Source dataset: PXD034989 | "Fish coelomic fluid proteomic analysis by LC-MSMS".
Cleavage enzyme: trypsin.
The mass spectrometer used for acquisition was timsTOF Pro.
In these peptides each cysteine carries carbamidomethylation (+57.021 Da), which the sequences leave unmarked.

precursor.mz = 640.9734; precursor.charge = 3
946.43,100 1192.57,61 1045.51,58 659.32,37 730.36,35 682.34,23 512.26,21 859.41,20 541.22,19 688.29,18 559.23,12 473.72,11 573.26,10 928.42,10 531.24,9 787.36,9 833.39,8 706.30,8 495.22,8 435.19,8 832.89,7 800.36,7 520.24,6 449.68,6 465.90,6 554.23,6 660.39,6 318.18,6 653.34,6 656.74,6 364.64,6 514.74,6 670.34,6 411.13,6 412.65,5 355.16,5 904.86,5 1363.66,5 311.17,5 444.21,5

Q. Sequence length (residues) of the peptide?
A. 18 residues.

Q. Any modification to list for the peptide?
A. No reportable modification.

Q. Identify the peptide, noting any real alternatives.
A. GISDGEGLFVSEAFHEAR (confidence 0.99)

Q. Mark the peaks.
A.
| m/z | ion |
|---|---|
| 946.43 | y8+ |
| 1192.57 | y10+ |
| 1045.51 | y9+ |
| 659.32 | y5+ |
| 730.36 | y6+ |
| 512.26 | y4+ |
| 859.41 | y7+ |
| 541.22 | b6-H2O+ |
| 559.23 | b6+ |
| 473.72 | y8++ |
| 928.42 | y8-H2O+ |
| 531.24 | a6+ |
| 318.18 | int(GLF) |
| 653.34 | y11++ |
| 514.74 | y9-NH3++ |
| 355.16 | b4-H2O+ |

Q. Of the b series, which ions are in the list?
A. b6.

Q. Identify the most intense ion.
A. What appears at m/z 946.43 is y8+, namely the last 8 residues (SEAFHEAR), charge 1+.

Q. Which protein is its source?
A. Probable serpin E3 (LOC113108667, A0A6P6Q2A7, Carassius auratus), residues 337 to 354; it is shared, with other genes numbering 9.